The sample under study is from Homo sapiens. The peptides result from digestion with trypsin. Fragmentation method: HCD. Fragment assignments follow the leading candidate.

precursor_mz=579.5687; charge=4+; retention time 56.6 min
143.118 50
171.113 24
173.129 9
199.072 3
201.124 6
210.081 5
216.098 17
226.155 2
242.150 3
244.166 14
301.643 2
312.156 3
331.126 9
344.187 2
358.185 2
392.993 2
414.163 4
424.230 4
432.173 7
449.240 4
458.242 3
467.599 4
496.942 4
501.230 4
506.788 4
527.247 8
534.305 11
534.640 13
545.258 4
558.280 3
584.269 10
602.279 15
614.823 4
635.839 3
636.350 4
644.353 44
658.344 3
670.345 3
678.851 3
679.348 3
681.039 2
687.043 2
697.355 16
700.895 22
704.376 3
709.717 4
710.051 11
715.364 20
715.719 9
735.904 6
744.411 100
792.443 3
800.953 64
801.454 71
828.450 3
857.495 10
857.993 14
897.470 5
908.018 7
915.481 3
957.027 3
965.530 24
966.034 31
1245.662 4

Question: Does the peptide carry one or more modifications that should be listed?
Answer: No modification to report.

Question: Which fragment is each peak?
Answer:
- 244.166: y2 +PK
- 506.788: y8(2+)
- 644.353: y10(2+) +QF
- 700.895: y11(2+) +I
- 467.599: y11(3+)
- 744.411: y12(2+) +S
- 800.953: y13(2+) +I
- 534.305: y13(3+)
- 857.495: y14(2+) +I
- 908.018: y15(2+) +T
- 965.530: y16(2+) +D
- 715.719: y18(3+) +SQ
- 171.113: b2 +AV
- 501.230: b5 +SQD
- 602.279: b6 +T
- 715.364: b7 +I
- 828.450: b8 +I
- 915.481: b9 +S
- 226.155: y2-18
- 635.839: y10-17(2+)
- 735.904: y12-17(2+)
- 792.443: y13-17(2+)
- 957.027: y16-17(2+)
- 584.269: b6-18
- 697.355: b7-18
- 897.470: b9-18
- 143.118: a2
- 173.129: IS-28 internal
- 201.124: IS internal
- 216.098: SQ internal
- 242.150: IQ internal
- 331.126: SQD internal
- 432.173: SQDT internal
- 534.640: y13(3+) iso1
- 801.454: y13(2+) iso1
- 857.993: y14(2+) iso1
- 966.034: y16(2+) iso1

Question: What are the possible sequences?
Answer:
#1 AVSQDTIISIQFLSRFQHPK | 0.99